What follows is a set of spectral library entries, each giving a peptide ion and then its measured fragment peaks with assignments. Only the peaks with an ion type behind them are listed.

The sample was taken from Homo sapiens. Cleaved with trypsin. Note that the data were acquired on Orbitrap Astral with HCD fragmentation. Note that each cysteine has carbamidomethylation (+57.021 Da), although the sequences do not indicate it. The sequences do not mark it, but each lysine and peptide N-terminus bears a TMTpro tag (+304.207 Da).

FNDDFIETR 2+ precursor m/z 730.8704
175.118	0.45 y1
276.166	0.88 y2
681.349	0.48 b3
722.359	0.46 prec-NH3^2
796.372	1.00 b4
943.451	0.28 b5
1009.451	0.46 y8
Conf.: secure, 99%